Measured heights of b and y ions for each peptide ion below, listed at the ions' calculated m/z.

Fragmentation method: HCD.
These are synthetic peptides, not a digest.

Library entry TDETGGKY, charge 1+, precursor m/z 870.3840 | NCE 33
peak 217.0819 / 6699 "b2"
peak 310.1761 / 8999 "y2"
peak 346.1245 / 7700 "b3"
peak 367.1976 / 6201 "y3"
peak 424.2191 / 10000 "y4"
peak 447.1722 / 2800 "b4"
peak 504.1936 / 2000 "b5"
peak 525.2667 / 10000 "y5"
peak 561.2151 / 2800 "b6"
peak 654.3093 / 6899 "y6"
peak 689.3101 / 5298 "b7"
peak 769.3363 / 2000 "y7"

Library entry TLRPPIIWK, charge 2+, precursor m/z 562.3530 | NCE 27
peak 147.1128 / 2300 "y1"
peak 215.1390 / 300 "b2"
peak 333.1921 / 4700 "y2"
peak 339.7185 / 100 "b6 2+"
peak 371.2401 / 1200 "b3"
peak 396.2605 / 300 "b7 2+"
peak 446.2762 / 800 "y3"
peak 455.2871 / 200 "y7 2+"
peak 489.3002 / 600 "b8 2+"
peak 678.4297 / 2700 "b6"
peak 753.4658 / 1300 "y6"
peak 791.5138 / 10000 "b7"
peak 909.5669 / 400 "y7"
peak 977.5931 / 3799 "b8"

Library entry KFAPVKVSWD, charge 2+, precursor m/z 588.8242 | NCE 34
peak 134.0448 / 1764 "y1"
peak 276.1707 / 5294 "b2"
peak 320.1241 / 4117 "y2"
peak 347.2078 / 8823 "b3"
peak 407.1561 / 1764 "y3"
peak 415.7240 / 2940 "y7 2+"
peak 429.2658 / 588 "b8 2+"
peak 444.2605 / 588 "b4"
peak 522.3055 / 588 "b9 2+"
peak 543.3289 / 2940 "b5"
peak 634.3195 / 5879 "y5"
peak 671.4239 / 1176 "b6"
peak 733.3879 / 1176 "y6"
peak 770.4923 / 1764 "b7"
peak 830.4407 / 10000 "y7"
peak 857.5244 / 1764 "b8"
peak 901.4778 / 7645 "y8"
peak 1048.5463 / 2940 "y9"

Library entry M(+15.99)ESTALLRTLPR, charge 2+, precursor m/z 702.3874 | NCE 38
peak 175.1190 / 9102 "y1"
peak 272.1717 / 9902 "y2"
peak 277.0853 / 2100 "b2"
peak 385.2558 / 1700 "y3"
peak 470.3085 / 1600 "y8 2+"
peak 486.3035 / 3601 "y4"
peak 520.8324 / 1400 "y9 2+"
peak 564.3484 / 10000 "y10 2+"
peak 628.8697 / 4199 "y11 2+"
peak 755.4886 / 700 "y6"
peak 868.5727 / 400 "y7"
peak 939.6098 / 500 "y8"
peak 1127.6896 / 800 "y10"

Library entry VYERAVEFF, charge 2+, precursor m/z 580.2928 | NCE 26
peak 166.0863 / 5200 "y1"
peak 263.1390 / 600 "b2"
peak 313.1547 / 3999 "y2"
peak 424.2191 / 900 "b7 2+"
peak 442.1973 / 300 "y3"
peak 497.7533 / 500 "b8 2+"
peak 548.2827 / 200 "b4"
peak 619.3198 / 400 "b5"
peak 718.3882 / 2500 "b6"
peak 768.4039 / 300 "y6"
peak 847.4308 / 10000 "b7"
peak 897.4465 / 2300 "y7"
peak 994.4993 / 5698 "b8"
peak 1060.5098 / 1100 "y8"

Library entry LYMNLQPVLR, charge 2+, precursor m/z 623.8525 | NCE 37
peak 175.1190 / 3401 "y1"
peak 277.1547 / 4700 "b2"
peak 288.2030 / 800 "y2"
peak 387.2714 / 200 "y3"
peak 408.1952 / 300 "b3"
peak 420.2585 / 200 "y7 2+"
peak 484.3242 / 10000 "y4"
peak 522.2381 / 600 "b4"
peak 612.3828 / 4800 "y5"
peak 635.3221 / 200 "b5"
peak 725.4669 / 3701 "y6"
peak 839.5098 / 7598 "y7"
peak 970.5502 / 9800 "y8"
peak 1133.6135 / 1300 "y9"

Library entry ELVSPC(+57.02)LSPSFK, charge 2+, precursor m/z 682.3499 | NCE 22
peak 147.1128 / 300 "y1"
peak 243.1339 / 4900 "b2"
peak 294.1812 / 100 "y2"
peak 342.2024 / 2700 "b3"
peak 419.7100 / 100 "y7 2+"
peak 429.2344 / 2400 "b4"
peak 468.2364 / 7202 "y8 2+"
peak 478.2660 / 2000 "y4"
peak 511.7524 / 4800 "y9 2+"
peak 561.2866 / 1300 "y10 2+"
peak 565.2980 / 1600 "y5"
peak 617.8287 / 200 "y11 2+"
peak 678.3821 / 500 "y6"
peak 799.4019 / 300 "b7"
peak 838.4128 / 400 "y7"
peak 886.4339 / 400 "b8"
peak 935.4655 / 10000 "y8"
peak 1022.4976 / 7100 "y9"
peak 1121.5659 / 2400 "y10"

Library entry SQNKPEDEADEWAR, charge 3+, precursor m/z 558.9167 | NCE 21
peak 175.1190 / 444 "y1"
peak 216.0979 / 4888 "b2"
peak 246.1561 / 889 "y2"
peak 330.1408 / 444 "b3"
peak 338.6561 / 889 "y5 2+"
peak 342.6692 / 222 "b6 2+"
peak 374.1747 / 889 "y6 2+"
peak 400.1827 / 889 "b7 2+"
peak 432.2354 / 2444 "y3"
peak 458.2358 / 222 "b4"
peak 464.7040 / 2888 "b8 2+"
peak 496.2094 / 222 "y8 2+"
peak 500.2225 / 2444 "b9 2+"
peak 557.7360 / 2000 "b10 2+"
peak 561.2780 / 2222 "y4"
peak 609.2571 / 889 "y10 2+"
peak 622.2573 / 889 "b11 2+"
peak 673.3046 / 1111 "y11 2+"
peak 676.3049 / 4666 "y5"
peak 684.3311 / 444 "b6"
peak 730.3260 / 10000 "y12 2+"
peak 747.3420 / 2222 "y6"
peak 799.3581 / 444 "b7"
peak 876.3846 / 444 "y7"
peak 928.4007 / 667 "b8"
peak 999.4378 / 444 "b9"
peak 1217.5070 / 444 "y10"